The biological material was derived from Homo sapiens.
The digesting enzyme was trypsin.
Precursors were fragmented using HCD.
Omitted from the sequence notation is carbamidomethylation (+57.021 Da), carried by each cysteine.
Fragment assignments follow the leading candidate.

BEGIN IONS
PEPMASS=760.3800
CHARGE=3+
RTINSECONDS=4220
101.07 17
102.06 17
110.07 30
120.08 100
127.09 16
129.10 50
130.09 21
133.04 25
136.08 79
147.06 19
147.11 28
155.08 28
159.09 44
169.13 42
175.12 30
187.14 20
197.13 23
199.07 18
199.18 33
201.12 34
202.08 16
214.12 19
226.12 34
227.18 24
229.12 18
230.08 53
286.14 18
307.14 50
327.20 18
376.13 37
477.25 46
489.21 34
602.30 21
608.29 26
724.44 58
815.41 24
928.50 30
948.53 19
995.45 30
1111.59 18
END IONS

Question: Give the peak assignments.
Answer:
129.10 → y1-18
130.09 → y1-17
133.04 → immonium C(cam)
147.11 → y1
307.14 → y2
327.20 → internal IVN
376.13 → b3
477.25 → y4
489.21 → b4
602.30 → b5
608.29 → y5
815.41 → b7
928.50 → b8
995.45 → y9

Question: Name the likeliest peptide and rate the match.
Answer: [+43.0058]-NSMLIVNLLAATGGCLMGLCK
Probability correct: 90%
Lower-ranked matches: nothing close